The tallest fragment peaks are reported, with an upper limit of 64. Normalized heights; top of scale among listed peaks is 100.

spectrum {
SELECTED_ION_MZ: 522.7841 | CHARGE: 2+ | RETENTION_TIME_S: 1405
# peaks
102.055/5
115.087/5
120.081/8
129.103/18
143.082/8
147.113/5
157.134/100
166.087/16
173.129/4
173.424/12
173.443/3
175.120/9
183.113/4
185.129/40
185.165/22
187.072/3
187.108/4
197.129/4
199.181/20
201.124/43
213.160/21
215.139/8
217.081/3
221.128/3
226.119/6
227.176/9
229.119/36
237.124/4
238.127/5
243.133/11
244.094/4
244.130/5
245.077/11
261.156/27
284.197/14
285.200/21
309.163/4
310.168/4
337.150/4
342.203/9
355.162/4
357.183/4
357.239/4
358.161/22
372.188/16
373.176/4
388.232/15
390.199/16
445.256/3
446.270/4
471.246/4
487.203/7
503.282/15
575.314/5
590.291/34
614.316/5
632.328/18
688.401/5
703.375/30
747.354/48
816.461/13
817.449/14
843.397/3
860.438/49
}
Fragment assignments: y1 +K 147.113, y2 +N 261.156, y3 +E 390.199, y4 +I 503.282, y5 +E 632.328, y6 +D 747.354, y7 +I 860.438, b2 +AL 185.129, y1-18 129.103, y2-17 244.130, y3-18 372.188, y3-17 373.176, y5-18 614.316, a2 157.134, internal LID 342.203, internal IDE 358.161, internal LIDE 471.246, internal DEIE 487.203, Imm-E 102.055
Possible peptides:
  ALIDEIENK | 95%
Error: +3.6 ppm
Matched intensity: 47%
Bonds covered: 7 of 8
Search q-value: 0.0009
Neutral mass: 1043.554 Da
Peptide ends: one end was not made by the enzyme

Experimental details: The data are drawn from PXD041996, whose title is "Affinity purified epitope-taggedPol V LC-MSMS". Sample organism: Arabidopsis thaliana. The enzyme used for digestion was trypsin. Setup: Q Exactive, HCD.